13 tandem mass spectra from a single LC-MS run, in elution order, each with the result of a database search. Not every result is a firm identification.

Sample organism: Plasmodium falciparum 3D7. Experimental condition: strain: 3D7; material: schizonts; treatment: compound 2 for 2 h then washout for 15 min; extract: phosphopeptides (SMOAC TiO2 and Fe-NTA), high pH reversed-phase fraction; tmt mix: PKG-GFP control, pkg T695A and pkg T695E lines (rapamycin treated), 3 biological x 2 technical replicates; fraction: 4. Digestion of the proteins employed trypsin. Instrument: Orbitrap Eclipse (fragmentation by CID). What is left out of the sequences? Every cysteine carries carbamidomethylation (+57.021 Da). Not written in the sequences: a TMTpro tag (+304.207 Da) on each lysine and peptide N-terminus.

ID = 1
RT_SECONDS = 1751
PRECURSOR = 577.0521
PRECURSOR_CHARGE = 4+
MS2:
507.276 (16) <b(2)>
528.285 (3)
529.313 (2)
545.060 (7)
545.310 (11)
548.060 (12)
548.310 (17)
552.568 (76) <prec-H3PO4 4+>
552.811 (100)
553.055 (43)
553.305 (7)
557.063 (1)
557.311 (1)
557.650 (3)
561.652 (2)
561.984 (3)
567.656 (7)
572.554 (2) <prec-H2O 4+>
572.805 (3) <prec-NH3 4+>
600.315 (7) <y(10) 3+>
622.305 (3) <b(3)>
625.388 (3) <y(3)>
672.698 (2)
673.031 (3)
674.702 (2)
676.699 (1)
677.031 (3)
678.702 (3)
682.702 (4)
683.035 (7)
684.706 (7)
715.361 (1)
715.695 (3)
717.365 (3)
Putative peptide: SDDRESKSS(+79.97)SSK
Assignment confidence: 35%
Also possible: SDDRESKS(+79.97)SSSK, probability 25%; SDDRES(+79.97)KSSSSK, probability 15%; SDDRESKSSSS(+79.97)K, probability 5%
Protein match: Early transcribed membrane protein 4 (PF3D7_0423700, Q8IFM9)
Observed mass: 2304.179 Da

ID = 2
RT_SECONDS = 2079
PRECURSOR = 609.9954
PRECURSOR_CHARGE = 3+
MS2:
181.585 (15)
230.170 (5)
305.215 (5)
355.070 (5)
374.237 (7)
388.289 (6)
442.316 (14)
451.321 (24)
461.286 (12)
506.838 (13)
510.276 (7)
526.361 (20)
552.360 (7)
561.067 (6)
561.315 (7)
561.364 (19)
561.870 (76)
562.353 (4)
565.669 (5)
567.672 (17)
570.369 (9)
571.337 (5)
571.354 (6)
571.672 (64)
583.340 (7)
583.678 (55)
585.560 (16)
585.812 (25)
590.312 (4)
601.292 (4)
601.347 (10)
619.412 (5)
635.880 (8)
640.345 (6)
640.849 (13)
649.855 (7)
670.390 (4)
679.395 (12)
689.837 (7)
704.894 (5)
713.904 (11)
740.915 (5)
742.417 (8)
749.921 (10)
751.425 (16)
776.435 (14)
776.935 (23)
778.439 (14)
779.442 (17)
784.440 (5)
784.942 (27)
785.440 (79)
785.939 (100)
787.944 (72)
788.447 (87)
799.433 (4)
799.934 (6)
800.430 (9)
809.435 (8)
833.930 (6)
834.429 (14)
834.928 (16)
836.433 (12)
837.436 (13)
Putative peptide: no reliable match
Observed mass: 1826.964 Da

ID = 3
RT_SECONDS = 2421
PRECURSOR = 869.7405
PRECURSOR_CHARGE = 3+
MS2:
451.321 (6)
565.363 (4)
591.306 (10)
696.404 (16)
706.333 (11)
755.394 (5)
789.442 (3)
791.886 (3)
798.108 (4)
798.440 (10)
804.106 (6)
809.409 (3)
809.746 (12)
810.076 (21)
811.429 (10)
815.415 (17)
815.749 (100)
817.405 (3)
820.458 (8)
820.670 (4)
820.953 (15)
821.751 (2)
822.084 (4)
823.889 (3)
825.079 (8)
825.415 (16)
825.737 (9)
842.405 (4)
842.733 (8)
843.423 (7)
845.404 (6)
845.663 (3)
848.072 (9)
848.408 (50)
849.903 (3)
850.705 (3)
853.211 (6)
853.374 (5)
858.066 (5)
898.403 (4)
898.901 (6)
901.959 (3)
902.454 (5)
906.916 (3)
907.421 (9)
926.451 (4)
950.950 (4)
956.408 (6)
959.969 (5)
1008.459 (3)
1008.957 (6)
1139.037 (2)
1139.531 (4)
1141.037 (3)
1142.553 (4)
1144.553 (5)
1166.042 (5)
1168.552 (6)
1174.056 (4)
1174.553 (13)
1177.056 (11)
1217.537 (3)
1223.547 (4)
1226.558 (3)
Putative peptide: none found
Observed mass: 2606.200 Da

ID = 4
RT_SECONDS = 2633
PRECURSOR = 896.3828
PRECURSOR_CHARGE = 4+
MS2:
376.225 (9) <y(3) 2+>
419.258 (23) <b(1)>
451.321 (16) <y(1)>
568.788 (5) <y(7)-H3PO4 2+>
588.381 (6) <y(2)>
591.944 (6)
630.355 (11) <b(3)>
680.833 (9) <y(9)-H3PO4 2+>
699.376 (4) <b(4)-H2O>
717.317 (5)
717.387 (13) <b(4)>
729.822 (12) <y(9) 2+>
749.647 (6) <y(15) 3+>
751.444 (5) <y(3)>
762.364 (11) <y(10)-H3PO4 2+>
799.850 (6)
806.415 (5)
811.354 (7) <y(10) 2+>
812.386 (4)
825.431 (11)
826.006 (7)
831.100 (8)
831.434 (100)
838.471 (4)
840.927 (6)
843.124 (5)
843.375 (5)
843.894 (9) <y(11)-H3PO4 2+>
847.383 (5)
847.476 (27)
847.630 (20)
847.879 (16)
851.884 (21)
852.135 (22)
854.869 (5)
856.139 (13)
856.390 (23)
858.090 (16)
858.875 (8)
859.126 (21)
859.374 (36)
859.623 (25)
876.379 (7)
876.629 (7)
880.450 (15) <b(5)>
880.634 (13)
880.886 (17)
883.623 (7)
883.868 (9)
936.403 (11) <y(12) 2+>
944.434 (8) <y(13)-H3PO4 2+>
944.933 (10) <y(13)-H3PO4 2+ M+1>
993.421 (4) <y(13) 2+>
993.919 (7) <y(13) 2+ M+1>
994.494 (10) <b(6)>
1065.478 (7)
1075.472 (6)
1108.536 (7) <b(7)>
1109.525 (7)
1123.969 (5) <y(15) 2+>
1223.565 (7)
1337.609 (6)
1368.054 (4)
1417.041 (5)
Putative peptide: NPNSYNNNNNM(+15.99)NSYYSHNSS(+79.97)DYHK
Assignment confidence: 40%
Also possible: NPNSYNNNNNM(+15.99)NSYYSHNS(+79.97)SDYHK, probability 40%; NPNSYNNNNNM(+15.99)NSYYS(+79.97)HNSSDYHK, probability 10%
Protein match: Protein DOP1 homolog PFC0245c (PFC0245c, O97239)
Observed mass: 3581.502 Da

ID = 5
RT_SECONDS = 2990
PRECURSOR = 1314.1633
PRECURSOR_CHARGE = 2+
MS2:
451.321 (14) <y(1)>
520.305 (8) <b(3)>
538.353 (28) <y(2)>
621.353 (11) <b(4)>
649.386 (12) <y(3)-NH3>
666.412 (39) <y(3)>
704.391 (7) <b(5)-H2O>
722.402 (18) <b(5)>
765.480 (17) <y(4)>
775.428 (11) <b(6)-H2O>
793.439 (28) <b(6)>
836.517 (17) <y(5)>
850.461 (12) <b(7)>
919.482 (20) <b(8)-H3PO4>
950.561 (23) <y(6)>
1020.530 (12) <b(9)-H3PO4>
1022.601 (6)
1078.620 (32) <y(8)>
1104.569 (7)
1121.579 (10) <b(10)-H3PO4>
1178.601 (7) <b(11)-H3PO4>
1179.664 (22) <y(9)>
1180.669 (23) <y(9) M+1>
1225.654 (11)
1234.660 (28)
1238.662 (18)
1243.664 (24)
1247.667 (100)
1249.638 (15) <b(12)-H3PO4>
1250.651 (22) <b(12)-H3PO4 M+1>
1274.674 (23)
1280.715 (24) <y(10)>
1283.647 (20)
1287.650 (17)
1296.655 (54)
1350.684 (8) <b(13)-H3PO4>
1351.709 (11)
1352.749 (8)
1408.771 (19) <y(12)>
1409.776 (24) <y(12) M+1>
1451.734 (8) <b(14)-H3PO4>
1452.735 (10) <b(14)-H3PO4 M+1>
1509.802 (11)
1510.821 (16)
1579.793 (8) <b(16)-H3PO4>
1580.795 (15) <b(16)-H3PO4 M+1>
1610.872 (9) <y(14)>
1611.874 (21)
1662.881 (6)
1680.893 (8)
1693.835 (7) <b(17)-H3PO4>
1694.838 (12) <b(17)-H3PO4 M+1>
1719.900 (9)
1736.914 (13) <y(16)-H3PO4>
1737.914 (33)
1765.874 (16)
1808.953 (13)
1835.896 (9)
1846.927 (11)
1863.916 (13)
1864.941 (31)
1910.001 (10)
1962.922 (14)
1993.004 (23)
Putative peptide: GASTTAGS(+79.97)TTGATTGANAVQSK
Assignment confidence: 95%
Monoisotopic mass: 2626.3096 Da
Bond coverage: 16 of 21
Protein match: Knob-associated histidine-rich protein (PF3D7_0202000, Q9TY99)
Observed mass: 2626.312 Da

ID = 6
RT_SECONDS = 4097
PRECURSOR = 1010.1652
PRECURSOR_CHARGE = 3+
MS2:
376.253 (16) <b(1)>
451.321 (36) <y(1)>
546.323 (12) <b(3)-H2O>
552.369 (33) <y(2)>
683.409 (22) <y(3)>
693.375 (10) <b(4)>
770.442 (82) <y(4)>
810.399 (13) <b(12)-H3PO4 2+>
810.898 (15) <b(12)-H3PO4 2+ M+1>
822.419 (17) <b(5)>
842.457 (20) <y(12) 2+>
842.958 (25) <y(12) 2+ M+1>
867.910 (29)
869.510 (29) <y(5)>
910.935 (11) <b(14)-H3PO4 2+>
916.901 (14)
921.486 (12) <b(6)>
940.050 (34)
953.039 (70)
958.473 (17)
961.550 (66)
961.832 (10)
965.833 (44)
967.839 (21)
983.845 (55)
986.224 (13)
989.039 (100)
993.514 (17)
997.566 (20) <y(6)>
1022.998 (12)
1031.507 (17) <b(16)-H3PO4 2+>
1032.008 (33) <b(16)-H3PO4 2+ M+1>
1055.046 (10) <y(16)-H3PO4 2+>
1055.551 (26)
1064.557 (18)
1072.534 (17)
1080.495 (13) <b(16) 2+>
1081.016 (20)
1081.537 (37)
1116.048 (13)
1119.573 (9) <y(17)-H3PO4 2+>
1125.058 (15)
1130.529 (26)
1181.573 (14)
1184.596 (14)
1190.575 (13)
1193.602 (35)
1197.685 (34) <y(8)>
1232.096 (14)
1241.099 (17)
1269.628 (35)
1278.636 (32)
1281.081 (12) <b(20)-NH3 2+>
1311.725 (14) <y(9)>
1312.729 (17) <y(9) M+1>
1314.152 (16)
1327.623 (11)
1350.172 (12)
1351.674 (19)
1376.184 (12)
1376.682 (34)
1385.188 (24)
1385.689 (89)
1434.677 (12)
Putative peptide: ASTEEVS(+79.97)QERSENSIQVSMTK
Assignment confidence: 90%
Also possible: ASTEEVSQERS(+79.97)ENSIQVSMTK, probability 5%
Monoisotopic mass: 3027.4717 Da
Bond coverage: 13 of 20
Protein match: Endonuclease ALBA3 (ALBA3, Q8IJX8)
Observed mass: 3027.474 Da

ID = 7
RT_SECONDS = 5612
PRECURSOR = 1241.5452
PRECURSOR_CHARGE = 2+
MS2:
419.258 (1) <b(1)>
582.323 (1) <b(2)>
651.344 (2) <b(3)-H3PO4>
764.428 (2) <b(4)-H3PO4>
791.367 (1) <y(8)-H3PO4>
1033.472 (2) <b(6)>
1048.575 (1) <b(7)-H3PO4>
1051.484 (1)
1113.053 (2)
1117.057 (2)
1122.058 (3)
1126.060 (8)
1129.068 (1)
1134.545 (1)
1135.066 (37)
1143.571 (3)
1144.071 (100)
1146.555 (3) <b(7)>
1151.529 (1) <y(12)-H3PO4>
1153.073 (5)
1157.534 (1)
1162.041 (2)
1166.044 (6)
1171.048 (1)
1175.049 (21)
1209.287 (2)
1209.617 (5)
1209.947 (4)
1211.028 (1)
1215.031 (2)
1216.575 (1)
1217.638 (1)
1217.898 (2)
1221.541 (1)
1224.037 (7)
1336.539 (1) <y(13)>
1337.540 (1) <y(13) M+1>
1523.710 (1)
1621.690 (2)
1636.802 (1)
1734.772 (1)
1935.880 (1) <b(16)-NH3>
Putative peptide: NYS(+79.97)LGNLSTGTTSQGSTSS(+79.97)R
Assignment confidence: 20%
Also possible: NYS(+79.97)LGNLSTGTTSQGSTS(+79.97)SR, probability 20%; NYS(+79.97)LGNLSTGTTSQGS(+79.97)TSSR, probability 20%; NYS(+79.97)LGNLSTGTTS(+79.97)QGSTSSR, probability 15%
Observed mass: 2481.076 Da

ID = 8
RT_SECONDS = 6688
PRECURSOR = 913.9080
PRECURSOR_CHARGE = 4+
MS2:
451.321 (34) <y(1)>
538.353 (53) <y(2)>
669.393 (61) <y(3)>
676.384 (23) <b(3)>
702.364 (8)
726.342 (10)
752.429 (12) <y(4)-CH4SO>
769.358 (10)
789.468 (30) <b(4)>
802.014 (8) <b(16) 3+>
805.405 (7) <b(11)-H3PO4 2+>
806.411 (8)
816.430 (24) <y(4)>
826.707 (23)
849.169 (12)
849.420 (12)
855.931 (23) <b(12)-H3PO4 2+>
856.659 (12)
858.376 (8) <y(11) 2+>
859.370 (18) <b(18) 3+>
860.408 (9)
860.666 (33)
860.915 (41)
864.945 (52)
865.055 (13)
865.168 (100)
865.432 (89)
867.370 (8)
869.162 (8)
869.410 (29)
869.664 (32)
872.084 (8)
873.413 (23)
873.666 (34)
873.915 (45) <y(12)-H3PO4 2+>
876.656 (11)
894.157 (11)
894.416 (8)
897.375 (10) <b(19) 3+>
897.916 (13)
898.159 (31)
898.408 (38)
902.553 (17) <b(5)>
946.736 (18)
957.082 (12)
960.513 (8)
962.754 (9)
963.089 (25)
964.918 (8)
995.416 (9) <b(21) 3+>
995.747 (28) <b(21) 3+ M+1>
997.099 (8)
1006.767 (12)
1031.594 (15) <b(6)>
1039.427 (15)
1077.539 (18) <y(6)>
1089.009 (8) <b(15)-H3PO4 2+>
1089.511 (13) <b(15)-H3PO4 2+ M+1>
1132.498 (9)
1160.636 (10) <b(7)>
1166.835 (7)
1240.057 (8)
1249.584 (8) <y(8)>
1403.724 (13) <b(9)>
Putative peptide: LEEIIEENES(+79.97)HTERT(+79.97)EGDNFM(+15.99)MSK
Assignment confidence: 60%
Also possible: LEEIIEENESHT(+79.97)ERT(+79.97)EGDNFM(+15.99)MSK, probability 25%; LEEIIEENES(+79.97)HT(+79.97)ERTEGDNFM(+15.99)MSK, probability 10%
Protein match: Uncharacterized protein (PF3D7_1227700, Q8I5E1)
Observed mass: 3651.603 Da

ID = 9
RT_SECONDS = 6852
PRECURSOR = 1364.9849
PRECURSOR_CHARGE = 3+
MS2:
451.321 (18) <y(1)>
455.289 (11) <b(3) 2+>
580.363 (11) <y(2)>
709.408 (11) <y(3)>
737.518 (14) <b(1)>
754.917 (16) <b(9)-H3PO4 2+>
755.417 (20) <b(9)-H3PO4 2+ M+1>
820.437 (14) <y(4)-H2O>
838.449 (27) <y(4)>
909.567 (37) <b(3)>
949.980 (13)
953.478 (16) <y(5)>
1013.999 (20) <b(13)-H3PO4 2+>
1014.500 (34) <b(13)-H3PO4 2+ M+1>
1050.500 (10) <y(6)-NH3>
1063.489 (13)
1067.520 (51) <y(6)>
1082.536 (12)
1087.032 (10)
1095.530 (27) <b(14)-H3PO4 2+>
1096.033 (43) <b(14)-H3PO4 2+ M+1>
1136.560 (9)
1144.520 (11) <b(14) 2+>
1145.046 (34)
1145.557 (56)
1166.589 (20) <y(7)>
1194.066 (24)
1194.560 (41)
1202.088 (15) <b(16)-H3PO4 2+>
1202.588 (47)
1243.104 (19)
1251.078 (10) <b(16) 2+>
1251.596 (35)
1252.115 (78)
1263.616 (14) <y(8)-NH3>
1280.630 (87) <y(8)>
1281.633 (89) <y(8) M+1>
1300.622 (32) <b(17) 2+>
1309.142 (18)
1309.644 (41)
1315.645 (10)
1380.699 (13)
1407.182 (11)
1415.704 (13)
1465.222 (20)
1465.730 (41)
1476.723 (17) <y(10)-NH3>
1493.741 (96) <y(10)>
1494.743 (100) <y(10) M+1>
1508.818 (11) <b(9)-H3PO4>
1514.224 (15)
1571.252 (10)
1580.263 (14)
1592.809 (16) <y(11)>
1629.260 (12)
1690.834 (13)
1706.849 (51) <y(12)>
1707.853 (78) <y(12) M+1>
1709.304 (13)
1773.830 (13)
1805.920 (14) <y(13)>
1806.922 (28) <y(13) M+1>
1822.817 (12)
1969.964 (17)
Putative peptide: KGDNTSLS(+79.97)DMEEEYVNVNVNVNDEEEK
Assignment confidence: 45%
Also possible: KGDNTS(+79.97)LSDMEEEYVNVNVNVNDEEEK, probability 35%; KGDNT(+79.97)SLSDMEEEYVNVNVNVNDEEEK, probability 20%
Protein match: Myosin E, putative (PF3D7_0613900, C6KSY1)
Observed mass: 4091.933 Da

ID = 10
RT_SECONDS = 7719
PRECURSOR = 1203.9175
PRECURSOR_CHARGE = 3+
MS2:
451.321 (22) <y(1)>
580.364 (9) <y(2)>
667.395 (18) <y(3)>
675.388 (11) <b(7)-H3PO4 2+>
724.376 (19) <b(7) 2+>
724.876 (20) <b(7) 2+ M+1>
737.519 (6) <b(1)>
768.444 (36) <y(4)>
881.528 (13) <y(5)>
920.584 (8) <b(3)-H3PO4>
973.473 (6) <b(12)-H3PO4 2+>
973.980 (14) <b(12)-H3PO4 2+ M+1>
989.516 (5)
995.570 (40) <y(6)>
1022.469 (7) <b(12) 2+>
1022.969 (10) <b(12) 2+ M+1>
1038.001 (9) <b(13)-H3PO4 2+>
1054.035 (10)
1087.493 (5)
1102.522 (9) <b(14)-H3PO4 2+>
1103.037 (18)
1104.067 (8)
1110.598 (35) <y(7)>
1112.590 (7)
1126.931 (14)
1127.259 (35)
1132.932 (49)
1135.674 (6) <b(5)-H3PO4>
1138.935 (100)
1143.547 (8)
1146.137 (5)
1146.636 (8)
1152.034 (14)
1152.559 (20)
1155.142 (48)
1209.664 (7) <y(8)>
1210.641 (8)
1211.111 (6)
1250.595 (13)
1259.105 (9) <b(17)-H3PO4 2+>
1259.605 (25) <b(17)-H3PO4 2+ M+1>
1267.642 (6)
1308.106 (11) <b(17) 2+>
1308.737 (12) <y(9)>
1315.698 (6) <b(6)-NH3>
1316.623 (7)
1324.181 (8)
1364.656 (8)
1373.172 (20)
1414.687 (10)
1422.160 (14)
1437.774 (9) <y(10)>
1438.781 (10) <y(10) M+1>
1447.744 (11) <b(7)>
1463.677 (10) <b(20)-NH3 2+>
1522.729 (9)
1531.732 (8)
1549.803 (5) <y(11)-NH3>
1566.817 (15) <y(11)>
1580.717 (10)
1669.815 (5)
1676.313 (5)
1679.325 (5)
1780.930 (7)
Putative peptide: KNS(+79.97)NTVDSS(+79.97)ENVEEVVDNLTSEK
Assignment confidence: 40%
Also possible: KNS(+79.97)NTVDS(+79.97)SENVEEVVDNLTSEK, probability 30%; KNSNT(+79.97)VDSS(+79.97)ENVEEVVDNLTSEK, probability 15%; KNSNT(+79.97)VDS(+79.97)SENVEEVVDNLTSEK, probability 10%
Protein match: KS1 protein (PF3D7_1441100, Q8IL59)
Observed mass: 3608.731 Da

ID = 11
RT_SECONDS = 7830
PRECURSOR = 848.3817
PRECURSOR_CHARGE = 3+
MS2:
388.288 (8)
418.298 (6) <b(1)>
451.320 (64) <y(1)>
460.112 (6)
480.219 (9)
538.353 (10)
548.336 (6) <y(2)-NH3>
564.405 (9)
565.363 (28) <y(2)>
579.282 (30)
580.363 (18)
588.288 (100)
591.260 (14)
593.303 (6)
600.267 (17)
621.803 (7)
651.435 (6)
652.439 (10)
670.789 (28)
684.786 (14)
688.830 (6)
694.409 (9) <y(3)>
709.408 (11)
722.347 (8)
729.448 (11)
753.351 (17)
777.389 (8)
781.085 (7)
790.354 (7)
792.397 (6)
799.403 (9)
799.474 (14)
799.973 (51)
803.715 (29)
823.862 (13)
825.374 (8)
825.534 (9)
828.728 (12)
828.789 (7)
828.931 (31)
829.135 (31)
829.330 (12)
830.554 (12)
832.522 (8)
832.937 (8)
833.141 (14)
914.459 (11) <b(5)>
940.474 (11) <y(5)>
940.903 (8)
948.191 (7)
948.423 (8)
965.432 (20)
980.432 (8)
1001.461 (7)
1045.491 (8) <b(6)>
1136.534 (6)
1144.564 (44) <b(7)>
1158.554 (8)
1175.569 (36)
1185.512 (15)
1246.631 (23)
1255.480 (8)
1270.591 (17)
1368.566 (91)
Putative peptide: ISS(+79.97)IEMVSY(+79.97)EMDENK
Assignment confidence: 40%
Also possible: IS(+79.97)SIEMVSY(+79.97)EMDENK, probability 25%; ISS(+79.97)IEMVS(+79.97)YEMDENK, probability 15%; IS(+79.97)SIEMVS(+79.97)YEMDENK, probability 15%
Protein match: glutamate--cysteine ligase (PF3D7_0918900, Q8I2W4)
Observed mass: 2542.123 Da

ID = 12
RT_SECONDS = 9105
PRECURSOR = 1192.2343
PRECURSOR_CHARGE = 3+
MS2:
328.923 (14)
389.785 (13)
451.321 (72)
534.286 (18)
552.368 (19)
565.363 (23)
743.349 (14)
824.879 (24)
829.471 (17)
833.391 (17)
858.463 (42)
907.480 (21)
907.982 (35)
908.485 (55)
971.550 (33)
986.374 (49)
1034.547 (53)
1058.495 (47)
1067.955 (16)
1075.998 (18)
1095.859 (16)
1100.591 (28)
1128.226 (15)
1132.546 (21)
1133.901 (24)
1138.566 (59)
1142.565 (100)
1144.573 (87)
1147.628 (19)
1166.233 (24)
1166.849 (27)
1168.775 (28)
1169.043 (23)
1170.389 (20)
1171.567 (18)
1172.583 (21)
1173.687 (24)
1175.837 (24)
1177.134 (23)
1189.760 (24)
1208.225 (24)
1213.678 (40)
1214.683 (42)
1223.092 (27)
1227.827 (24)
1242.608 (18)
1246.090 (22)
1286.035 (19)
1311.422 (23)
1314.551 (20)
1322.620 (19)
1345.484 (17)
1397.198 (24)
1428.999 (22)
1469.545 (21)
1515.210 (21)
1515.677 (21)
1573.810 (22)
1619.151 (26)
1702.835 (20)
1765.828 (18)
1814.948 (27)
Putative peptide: no reliable match
Observed mass: 3573.681 Da

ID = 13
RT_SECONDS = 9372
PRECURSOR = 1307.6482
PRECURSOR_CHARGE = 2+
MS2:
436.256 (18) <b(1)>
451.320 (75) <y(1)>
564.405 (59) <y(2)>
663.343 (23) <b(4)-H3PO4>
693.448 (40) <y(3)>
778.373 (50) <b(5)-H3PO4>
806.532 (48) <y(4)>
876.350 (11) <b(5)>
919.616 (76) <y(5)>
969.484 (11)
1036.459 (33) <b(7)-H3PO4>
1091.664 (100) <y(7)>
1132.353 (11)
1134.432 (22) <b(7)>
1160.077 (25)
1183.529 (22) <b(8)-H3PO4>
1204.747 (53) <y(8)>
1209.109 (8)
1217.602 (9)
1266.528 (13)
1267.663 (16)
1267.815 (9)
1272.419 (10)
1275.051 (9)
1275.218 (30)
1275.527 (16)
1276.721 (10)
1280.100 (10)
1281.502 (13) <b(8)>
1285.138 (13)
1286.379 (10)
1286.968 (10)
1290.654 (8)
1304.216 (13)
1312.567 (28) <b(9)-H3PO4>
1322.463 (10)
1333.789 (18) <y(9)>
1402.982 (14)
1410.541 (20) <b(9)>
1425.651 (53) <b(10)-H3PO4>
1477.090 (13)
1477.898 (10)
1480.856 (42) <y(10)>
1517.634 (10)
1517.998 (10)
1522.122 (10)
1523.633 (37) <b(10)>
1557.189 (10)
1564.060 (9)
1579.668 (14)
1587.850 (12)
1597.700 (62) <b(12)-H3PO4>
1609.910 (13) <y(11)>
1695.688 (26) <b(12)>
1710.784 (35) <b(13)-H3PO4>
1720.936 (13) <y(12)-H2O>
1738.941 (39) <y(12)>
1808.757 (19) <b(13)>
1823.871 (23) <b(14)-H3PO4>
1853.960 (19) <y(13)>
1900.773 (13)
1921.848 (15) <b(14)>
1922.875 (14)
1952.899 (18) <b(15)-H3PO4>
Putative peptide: MTGS(+79.97)DEEFEIGDILEIK
Assignment confidence: 75%
Also possible: MT(+79.97)GSDEEFEIGDILEIK, probability 25%
Protein match: Heterochromatin protein 1 (PF3D7_1220900, Q8I5K4)
Observed mass: 2613.282 Da